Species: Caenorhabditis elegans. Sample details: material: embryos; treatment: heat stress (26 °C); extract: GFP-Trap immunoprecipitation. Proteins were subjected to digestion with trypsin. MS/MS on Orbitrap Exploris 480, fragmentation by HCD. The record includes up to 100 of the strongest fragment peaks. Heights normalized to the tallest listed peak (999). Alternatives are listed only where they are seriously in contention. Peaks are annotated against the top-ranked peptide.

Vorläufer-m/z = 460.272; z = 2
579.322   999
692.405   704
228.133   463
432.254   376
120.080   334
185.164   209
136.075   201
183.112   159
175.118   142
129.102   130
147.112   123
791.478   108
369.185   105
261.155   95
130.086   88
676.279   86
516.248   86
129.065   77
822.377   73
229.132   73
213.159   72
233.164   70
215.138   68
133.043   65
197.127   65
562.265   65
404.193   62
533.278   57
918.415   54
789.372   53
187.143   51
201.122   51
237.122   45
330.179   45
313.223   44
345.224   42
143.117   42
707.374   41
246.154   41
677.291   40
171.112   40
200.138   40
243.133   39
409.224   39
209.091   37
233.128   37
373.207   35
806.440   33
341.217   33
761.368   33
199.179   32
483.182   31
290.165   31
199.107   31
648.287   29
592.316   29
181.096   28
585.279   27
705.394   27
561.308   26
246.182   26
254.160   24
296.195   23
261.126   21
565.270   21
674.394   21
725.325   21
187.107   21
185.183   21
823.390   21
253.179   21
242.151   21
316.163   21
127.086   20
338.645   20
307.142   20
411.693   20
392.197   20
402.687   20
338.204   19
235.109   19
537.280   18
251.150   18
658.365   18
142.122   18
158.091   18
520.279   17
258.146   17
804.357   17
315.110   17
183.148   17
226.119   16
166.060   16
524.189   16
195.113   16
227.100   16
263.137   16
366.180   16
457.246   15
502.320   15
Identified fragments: F immonium at 120.08, b2 at 129.07, internal AV-CO at 143.12, y1-NH3 at 158.09, internal AV at 171.11, y1 at 175.12, internal VL-CO at 185.16, internal SV at 187.11, a3 at 200.14, internal VL at 213.16, b3 at 228.13, y2-NH3 at 229.13, internal FS at 235.11, y2 at 246.15, internal SVA at 258.15, y5²⁺ at 290.17, a4 at 313.22, b4 at 341.22, y3 at 345.22, y4 at 432.25, y5-H2O at 561.31, y5 at 579.32, y6 at 692.41, y7 at 791.48
Matches: {"GAVLFSVAR": "firm"}
Theoretical neutral mass: 918.5287 Da | Explained intensity: 56% | Cleavages seen: 7 of 8 | Protein: General transcription and DNA repair factor IIH helicase subunit XPD (xpd-1, Q9N3L2) | Residues: 587-595 | Taxon: Caenorhabditis elegans | Precursor neutral mass: 918.529 Da | Order not shown by the fragments: G1-A2